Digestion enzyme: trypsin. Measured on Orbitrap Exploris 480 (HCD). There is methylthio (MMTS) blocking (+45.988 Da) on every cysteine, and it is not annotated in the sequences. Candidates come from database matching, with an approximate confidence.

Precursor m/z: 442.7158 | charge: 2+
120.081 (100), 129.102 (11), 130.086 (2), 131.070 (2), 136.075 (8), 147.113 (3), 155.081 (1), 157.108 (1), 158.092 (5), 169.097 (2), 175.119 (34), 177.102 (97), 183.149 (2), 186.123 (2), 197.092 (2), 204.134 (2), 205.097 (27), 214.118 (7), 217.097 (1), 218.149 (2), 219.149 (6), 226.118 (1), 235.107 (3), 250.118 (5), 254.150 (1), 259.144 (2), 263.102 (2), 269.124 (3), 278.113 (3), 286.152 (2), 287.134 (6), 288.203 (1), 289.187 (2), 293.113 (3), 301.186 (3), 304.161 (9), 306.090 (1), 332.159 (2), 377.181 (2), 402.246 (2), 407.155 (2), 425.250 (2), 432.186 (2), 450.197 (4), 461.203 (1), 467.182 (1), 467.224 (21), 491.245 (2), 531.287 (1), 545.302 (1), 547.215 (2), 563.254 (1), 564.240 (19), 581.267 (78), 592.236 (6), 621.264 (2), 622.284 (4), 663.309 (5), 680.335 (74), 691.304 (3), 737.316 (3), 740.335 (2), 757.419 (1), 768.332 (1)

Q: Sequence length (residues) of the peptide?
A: Length: 7 residues.

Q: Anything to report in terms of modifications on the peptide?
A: The answer is no.

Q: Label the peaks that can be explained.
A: 120.081: F immonium, 136.075: Y immonium, 157.108: y1-18, 158.092: y1-17, 175.119: y1, 177.102: a2, 186.123: int(VN-28), 205.097: b2, 214.118: int(VN), 250.118: int(NY-28), 278.113: int(NY), 286.152: b3-18, 287.134: y2-17, 293.113: int(YE), 304.161: b3, 332.159: y5-17^2, 377.181: int(VNY), 407.155: int(NYE), 450.197: y3-17, 467.224: y3, 563.254: b5-18, 564.240: b5-17, 581.267: b5, 663.309: y5-17, 680.335: y5

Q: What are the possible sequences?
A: GFVNYER, 99%

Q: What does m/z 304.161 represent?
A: m/z 304.161 represents b3, namely the first 3 residues (GFV), charge 1+.

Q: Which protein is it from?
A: glutamate synthase (NADH) (Mp_1g25420, A0AAF6AU64), residues 1747 to 1753; number of other genes with the same peptide: 1.

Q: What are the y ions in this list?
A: y1, y3 and y5.

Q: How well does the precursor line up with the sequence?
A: The m/z calculates to 442.7167, so the error is -2.0 ppm.